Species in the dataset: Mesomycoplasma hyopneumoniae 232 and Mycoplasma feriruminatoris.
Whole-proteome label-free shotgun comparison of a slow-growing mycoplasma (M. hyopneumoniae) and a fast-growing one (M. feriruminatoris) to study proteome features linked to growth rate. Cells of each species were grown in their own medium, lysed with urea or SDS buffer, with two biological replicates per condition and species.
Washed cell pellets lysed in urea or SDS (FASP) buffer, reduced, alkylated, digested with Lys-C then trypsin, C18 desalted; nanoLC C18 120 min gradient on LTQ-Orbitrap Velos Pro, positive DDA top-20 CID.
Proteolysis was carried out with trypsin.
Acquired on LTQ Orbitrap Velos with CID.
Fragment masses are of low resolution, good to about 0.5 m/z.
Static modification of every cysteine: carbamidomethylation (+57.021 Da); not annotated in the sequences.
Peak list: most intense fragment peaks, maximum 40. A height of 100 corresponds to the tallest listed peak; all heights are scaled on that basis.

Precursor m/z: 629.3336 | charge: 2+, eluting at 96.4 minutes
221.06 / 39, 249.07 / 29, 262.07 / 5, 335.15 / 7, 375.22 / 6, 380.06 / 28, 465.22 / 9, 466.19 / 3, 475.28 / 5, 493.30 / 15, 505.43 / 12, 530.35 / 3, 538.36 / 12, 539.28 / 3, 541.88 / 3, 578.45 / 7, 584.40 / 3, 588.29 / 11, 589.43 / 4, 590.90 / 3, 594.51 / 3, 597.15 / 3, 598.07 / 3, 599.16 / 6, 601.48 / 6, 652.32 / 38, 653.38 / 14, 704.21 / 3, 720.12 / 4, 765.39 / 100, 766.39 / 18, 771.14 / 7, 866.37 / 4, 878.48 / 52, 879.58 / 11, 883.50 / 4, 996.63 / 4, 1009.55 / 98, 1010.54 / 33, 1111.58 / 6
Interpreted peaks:
262.07,y2 +DK
375.22,y3 +I
538.36,y4 +Y
652.32,y5 +N
765.39,y6 +L
878.48,y7 +I
1009.55,y8 +M
505.43,y8++
249.07,b2 +TF
380.06,b3 +M
493.30,b4 +I
883.50,b7 +LNY
996.63,b8 +I
1111.58,b9 +D
475.28,b4-H2O
588.29,b5-H2O
866.37,b7-NH3
221.06,a2
465.22,a4
539.28,y4 isotope
589.43,b5-H2O isotope
653.38,y5 isotope
766.39,y6 isotope
879.58,y7 isotope
1010.54,y8 isotope
Matches:
1. TFMILNYIDK (99%)
Modified residues: none
Molecular formula: C59H92N12O16S
Calculated mass: 1256.6475 Da
Precursor error: +4.1 ppm
Matched intensity: 90%
Bonds covered: 8 of 9
Protein match: Helicase/UvrB N-terminal domain-containing protein (mhp331, Q600X2)
Residues: 59-68
Organism: Mesomycoplasma hyopneumoniae
Measured neutral mass: 1256.653 Da